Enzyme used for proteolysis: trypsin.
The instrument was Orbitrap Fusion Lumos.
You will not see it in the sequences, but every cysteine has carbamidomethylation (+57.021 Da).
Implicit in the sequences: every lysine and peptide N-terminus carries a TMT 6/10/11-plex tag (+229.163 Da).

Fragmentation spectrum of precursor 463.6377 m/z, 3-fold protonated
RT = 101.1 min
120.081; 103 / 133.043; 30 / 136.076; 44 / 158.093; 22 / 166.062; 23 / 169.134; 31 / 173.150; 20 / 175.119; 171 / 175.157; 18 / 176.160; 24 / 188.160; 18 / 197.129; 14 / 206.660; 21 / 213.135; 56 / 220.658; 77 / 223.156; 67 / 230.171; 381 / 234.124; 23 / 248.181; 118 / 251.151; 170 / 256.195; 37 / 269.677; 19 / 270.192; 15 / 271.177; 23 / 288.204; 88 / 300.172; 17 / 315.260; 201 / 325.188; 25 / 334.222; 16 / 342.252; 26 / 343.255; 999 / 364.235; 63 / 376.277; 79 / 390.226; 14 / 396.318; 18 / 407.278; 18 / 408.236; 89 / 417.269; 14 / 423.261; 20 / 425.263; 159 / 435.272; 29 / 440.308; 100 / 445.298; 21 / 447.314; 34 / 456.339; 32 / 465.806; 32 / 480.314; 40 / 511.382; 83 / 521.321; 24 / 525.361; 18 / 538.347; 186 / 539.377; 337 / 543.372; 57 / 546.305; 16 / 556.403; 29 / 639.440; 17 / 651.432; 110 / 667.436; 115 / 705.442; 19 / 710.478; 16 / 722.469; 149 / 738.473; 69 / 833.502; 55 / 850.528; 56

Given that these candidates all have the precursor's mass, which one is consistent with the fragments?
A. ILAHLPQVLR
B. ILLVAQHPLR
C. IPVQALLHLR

C.

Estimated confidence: firm
Assigned peaks: 158.093 y1-17; 169.134 int(PV-28); 175.119 y1; 197.129 int(PV); 213.135 y3(2+); 223.156 int(LH-28); 230.171 whole tag; 251.151 int(LH); 269.677 y4(2+); 270.192 y2-18; 271.177 y2-17; 288.204 y2; 315.260 a1; 325.188 int(PVQ); 343.255 b1; 364.235 int(LLH); 408.236 y3-17; 425.263 y3; 435.272 int(ALLH); 440.308 b2; 511.382 a3; 521.321 y4-17; 538.347 y4; 539.377 b3; 639.440 a4; 651.432 y5; 667.436 b4; 705.442 y6-17; 710.478 a5; 722.469 y6; 738.473 b5; 833.502 y7-17; 850.528 y7